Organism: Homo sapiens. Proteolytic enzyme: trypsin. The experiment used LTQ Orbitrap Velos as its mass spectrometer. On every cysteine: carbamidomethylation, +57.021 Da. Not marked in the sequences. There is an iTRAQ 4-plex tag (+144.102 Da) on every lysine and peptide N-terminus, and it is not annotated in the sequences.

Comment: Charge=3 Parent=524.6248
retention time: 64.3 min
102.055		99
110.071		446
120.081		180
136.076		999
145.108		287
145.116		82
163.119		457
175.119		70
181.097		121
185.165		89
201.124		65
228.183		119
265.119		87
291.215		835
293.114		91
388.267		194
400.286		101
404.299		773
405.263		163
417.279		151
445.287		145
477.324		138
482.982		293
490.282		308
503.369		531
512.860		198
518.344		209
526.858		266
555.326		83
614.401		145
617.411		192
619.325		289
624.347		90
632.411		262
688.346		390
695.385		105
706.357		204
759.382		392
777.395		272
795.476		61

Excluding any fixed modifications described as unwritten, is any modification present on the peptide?
Yep: oxidation on M1.

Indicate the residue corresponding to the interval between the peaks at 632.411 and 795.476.
A difference of 163.065 is observed; it matches tyrosine (Y), residue mass 163.063.

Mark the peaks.
291.215  y1 +K
404.299  y2 +I
503.369  y3 +V
632.411  y4 +E
795.476  y5 +Y
490.282  b3 +M[Oxidation]VV
619.325  b4 +E
706.357  b5 +S
777.395  b6 +A
614.401  y4-H2O
555.326  b4-CH4SO
688.346  b5-H2O
759.382  b6-H2O
265.119  YE-CO internal
293.114  YE internal
102.055  immonium E
136.076  immonium Y
145.108  cleaved tag

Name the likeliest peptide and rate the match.
M[Oxidation]VVESAYEVIK
Confidence: secure, 99%
Alternatives: none

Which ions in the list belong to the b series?
b3, b4, b5 and b6.

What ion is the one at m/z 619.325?
Ion: b4. m/z: 619.325. Corresponds to the first 4 residues (MVVE), charge 1+.

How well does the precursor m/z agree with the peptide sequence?
The calculated m/z comes out at 524.6246, for an error of +0.4 ppm.